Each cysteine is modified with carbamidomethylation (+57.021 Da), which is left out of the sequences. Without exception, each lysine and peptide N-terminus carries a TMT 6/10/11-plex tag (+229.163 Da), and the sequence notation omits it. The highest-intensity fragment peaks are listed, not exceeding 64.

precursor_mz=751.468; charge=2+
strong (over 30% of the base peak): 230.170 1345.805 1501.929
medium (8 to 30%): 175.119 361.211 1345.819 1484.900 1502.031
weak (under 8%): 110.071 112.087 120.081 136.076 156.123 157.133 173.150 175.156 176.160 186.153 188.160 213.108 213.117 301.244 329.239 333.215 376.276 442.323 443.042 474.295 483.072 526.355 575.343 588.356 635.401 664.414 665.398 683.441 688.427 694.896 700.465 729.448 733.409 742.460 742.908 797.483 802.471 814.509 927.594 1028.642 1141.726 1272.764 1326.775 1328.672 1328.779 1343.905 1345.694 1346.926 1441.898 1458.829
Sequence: MLTINPAKR (almost certain)
Mods: only the fixed ones; Elemental formula: C61[13C]8H122N16[15N]2O16S; Monoisotopic mass: 1500.9216 Da; Bonds covered: 6 of 8; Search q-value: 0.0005; Neutral mass: 1500.921 Da
Matched peaks: {"y1": 175.12, "y4": 700.47, "y5": 814.51, "y6": 927.59, "y7": 1028.64, "y8": 1141.73, "b1": 361.21, "b2": 474.30, "b3": 575.34, "b4": 688.43, "b5": 802.47, "b8(2+)": 664.41, "y4-NH3": 683.44, "y5-NH3": 797.48, "a1": 333.22, "prec-H2O(2+)": 742.46, "prec": 1501.93, "immonium R-NH3": 112.09, "cleaved tag": 230.17}

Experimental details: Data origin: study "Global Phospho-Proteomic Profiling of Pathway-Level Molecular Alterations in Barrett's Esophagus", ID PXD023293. Species sampled: Homo sapiens. Conditions of this sample: material: esophageal biopsy; multiplexed: Barrett's esophagus, paired adjacent normal and non-Barrett's control biopsies. The proteins had been digested by trypsin. Instrument: Q Exactive HF-X. Processing: isotope clusters collapsed and converted to charge 1; other peaks left as measured.